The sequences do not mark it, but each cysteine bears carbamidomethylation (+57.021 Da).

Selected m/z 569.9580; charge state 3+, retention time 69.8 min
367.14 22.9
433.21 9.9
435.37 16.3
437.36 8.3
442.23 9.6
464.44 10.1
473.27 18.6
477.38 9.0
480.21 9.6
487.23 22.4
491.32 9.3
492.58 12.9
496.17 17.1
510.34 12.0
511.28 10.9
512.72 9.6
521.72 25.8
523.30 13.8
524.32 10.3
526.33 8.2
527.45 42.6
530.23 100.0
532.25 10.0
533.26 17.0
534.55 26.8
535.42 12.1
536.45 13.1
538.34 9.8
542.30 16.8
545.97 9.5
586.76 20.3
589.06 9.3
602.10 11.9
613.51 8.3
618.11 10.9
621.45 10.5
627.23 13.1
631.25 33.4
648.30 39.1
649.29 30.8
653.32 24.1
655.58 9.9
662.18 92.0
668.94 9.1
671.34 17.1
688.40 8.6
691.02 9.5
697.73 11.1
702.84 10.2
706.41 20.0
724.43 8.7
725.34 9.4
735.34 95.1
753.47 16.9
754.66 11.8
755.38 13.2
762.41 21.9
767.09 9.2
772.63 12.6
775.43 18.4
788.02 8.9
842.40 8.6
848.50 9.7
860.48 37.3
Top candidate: ASFETLPNISDLCLK [99%]
Chemical formula: C75H122N18O25S | Precursor error: -1.6 ppm | Share of listed intensity explained: 33% | Backbone bonds with an ion: 7 of 14 | Precursor neutral mass: 1706.852 Da | Residues the ladder does not order: A1-S2, F3-T5, P7-N8, L12-K15
Explained peaks:
487.23 → b9++
530.23 → y9++
533.26 → y4
586.76 → y10++
631.25 → b6-H2O or y5-NH3
648.30 → y5
735.34 → y6
775.43 → y13++
848.50 → y7
860.48 → b8

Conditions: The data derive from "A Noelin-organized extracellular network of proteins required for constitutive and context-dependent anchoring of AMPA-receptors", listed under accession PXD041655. The study covers Mus musculus and Rattus norvegicus. Experimental condition: method: Orbitrap Elite, nanoLC-MS/MS, CID top-10, positive; genotype: wild type; treatment: affinity purification with anti-GluA1-4 antibody mix. Protein digestion was performed with trypsin. Frag. method: CID. Fragment tolerance: 0.5 m/z.